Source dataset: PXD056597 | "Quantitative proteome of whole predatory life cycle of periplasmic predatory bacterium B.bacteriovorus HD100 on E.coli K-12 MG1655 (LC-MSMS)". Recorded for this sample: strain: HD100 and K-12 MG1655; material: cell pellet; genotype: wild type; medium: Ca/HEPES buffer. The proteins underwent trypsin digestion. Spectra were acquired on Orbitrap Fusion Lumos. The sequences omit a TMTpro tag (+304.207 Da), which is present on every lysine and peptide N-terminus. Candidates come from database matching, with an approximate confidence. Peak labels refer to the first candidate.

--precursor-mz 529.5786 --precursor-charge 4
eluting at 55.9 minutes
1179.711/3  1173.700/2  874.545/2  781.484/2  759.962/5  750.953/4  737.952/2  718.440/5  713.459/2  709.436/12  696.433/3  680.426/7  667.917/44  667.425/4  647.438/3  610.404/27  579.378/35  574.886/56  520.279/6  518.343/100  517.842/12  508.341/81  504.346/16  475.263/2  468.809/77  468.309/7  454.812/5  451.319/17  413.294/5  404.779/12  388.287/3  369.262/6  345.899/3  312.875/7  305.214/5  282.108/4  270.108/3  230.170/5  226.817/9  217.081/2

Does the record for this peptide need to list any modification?
No.

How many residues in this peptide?
12 amino acid residues.

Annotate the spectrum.
* 217.08 = int(DT)
* 305.21 = cleaved tag
* 369.26 = b1++
* 404.78 = b2++
* 451.32 = y1
* 468.81 = b3++
* 475.26 = y7-H2O++
* 508.34 = y2
* 518.34 = b4++
* 574.89 = b5++
* 579.38 = y3
* 610.40 = b6++
* 667.92 = b7++
* 680.43 = y4
* 709.44 = b8-H2O++
* 718.44 = b8++
* 759.96 = b9-H2O++

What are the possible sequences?
  KAQVLADTTAGK, probability 99%

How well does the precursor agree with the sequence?
Computed m/z 529.5793, giving -1.3 ppm error.

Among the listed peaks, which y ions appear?
y1, y2, y3 and y4.

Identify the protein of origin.
Transketolase-like pyrimidine-binding domain-containing protein (Bd3475, Q6MHR5), residues 536 to 547.